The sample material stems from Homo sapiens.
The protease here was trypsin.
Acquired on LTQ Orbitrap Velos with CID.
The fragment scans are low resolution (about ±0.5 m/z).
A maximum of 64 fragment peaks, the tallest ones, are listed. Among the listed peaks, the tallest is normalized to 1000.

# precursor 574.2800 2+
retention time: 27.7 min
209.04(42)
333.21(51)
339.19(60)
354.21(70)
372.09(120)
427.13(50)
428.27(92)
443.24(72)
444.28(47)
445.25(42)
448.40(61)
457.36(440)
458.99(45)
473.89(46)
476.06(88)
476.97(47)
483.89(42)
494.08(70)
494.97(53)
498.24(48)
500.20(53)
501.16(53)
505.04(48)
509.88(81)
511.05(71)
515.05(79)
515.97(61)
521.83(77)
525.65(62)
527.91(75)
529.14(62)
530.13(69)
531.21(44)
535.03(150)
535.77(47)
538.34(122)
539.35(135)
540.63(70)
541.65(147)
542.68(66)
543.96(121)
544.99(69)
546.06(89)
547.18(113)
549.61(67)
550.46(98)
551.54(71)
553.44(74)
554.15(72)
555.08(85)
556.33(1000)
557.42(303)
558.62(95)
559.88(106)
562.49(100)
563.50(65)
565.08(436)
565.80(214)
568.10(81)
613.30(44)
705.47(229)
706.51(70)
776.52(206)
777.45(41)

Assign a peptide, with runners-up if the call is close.
AYHAGLSDSAR
Assignment confidence: 0.99
Alternatives: none found

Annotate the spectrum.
[(457.36, "y9 2+"), (565.08, "precursor-H2O 2+"), (705.47, "y7"), (776.52, "y8"), (535.03, "y5"), (372.09, "b3"), (443.24, "b4"), (354.21, "b3-H2O"), (706.51, "y7 iso1"), (500.20, "b5"), (333.21, "y3"), (613.30, "b6"), (777.45, "y8 iso1")]

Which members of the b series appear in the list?
b3, b4, b5 and b6.

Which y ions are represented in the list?
y3, y5, y7, y8 and y9.